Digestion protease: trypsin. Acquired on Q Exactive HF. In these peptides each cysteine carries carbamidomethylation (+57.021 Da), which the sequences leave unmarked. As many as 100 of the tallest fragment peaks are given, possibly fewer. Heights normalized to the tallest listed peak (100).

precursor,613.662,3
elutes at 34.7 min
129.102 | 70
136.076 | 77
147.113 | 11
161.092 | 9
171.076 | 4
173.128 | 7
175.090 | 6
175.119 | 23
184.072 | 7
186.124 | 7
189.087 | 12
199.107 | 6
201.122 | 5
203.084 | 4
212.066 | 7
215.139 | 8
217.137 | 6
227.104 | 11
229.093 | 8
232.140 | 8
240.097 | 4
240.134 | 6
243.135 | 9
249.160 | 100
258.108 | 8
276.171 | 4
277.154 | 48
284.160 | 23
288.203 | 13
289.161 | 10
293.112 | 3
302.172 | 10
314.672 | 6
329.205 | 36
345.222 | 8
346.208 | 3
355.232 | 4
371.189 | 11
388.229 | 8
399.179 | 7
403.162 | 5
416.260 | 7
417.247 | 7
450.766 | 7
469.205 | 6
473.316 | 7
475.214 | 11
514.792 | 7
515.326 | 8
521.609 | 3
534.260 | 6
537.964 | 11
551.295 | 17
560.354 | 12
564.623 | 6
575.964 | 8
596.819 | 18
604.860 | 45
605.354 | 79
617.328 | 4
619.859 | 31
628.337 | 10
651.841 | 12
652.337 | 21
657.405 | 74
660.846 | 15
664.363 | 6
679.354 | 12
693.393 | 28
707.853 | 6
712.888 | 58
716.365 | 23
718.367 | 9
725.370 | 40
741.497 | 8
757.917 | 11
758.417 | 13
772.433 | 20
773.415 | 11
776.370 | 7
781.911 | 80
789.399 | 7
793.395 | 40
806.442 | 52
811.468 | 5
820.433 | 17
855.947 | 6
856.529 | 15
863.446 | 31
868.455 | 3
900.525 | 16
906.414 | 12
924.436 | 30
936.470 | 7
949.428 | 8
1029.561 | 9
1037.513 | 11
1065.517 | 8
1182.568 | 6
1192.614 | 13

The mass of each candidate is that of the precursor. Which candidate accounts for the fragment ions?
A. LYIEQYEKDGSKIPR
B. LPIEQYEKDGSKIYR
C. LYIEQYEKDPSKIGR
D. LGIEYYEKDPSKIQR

C
The b and y ions that match come to 15 for A, 2 for B, 18 for C and 3 for D.

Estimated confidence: 99%
Matched peaks: 136.076 is imm(Y), 175.119 is y1+, 215.139 is int(IE-CO), 232.140 is y2+, 240.097 is int(EQ-H2O), 243.135 is int(IE), 249.160 is a2+, 258.108 is int(EQ), 277.154 is b2+, 293.112 is int(YE), 329.205 is y6++, 345.222 is y3+, 371.189 is int(IEQ), 450.766 is y8++, 473.316 is y4+, 521.609 is y13+++, 560.354 is y5+, 575.964 is y14+++, 596.819 is y10++, 651.841 is y11-H2O++, 652.337 is y11-NH3++, 657.405 is y6+, 660.846 is y11++, 716.365 is y12-H2O++, 725.370 is y12++, 772.433 is y7+, 781.911 is y13++, 863.446 is y14++, 900.525 is y8+, 1029.561 is y9+, 1182.568 is b9+